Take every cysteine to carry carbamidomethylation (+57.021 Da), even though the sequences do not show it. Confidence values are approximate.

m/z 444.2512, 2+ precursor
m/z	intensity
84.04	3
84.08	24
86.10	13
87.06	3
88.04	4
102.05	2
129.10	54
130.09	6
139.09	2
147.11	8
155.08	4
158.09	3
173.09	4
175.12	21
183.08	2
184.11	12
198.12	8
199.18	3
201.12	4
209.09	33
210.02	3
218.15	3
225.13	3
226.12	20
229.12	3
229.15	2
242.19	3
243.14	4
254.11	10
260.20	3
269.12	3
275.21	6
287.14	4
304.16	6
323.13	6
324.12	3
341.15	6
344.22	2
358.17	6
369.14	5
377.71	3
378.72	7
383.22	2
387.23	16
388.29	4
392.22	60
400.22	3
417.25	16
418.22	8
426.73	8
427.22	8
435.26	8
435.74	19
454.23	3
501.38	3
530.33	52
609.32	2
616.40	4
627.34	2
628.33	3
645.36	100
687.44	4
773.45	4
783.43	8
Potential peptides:
- NKDLLER (prob. 99%)
Chemical formula: C37H66N12O13; Calculated monoisotopic mass: 886.4872 Da; Precursor error: +0.7 ppm; Explained intensity: 54%; Cleavages seen: 6 of 6; Stretches of unproven order: none
Peak labels:
84.04	3	imm E-H2O
84.08	24	imm K-NH3
86.10	13	imm L/I
87.06	3	a1
88.04	4	imm D
102.05	2	imm E
129.10	54	?
130.09	6	?
139.09	2	?
147.11	8	?
155.08	4	?
158.09	3	y1-NH3
173.09	4	?
175.12	21	y1
183.08	2	?
184.11	12	?
198.12	8	?
199.18	3	?
201.12	4	int. DL-CO
209.09	33	?
210.02	3	?
218.15	3	?
225.13	3	b2-H2O
226.12	20	b2-NH3
229.12	3	int. DL
229.15	2	?
242.19	3	?
243.14	4	b2
254.11	10	?
260.20	3	?
269.12	3	?
275.21	6	?
287.14	4	y2-NH3
304.16	6	y2
323.13	6	?
324.12	3	?
341.15	6	b3-NH3
344.22	2	?
358.17	6	b3
369.14	5	?
377.71	3	?
378.72	7	y6-NH3²⁺
383.22	2	?
387.23	16	y6²⁺
388.29	4	?
392.22	60	?
400.22	3	y3-NH3
417.25	16	y3
418.22	8	?
426.73	8	?
427.22	8	?
435.26	8	?
435.74	19	precursor-NH3²⁺
454.23	3	b4-NH3
501.38	3	?
530.33	52	y4
609.32	2	?
616.40	4	?
627.34	2	y5-H2O
628.33	3	y5-NH3
645.36	100	y5
687.44	4	?
773.45	4	y6
783.43	8	?
Looks chimeric with: EAADIIKK, 2+, precursor 444.26. Ions: y1 147.11, y2 275.21, y3 388.29, y4 501.38, y5 616.40, y6 687.44

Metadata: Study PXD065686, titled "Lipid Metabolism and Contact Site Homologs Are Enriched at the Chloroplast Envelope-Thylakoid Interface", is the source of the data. The biological source of the sample is Lathyrus oleraceus. Sample conditions: material: chloroplast membrane fraction; extract: sucrose gradient membrane fraction, in-gel tryptic digest. The protease used was trypsin. The mass spectrometer was Orbitrap Eclipse.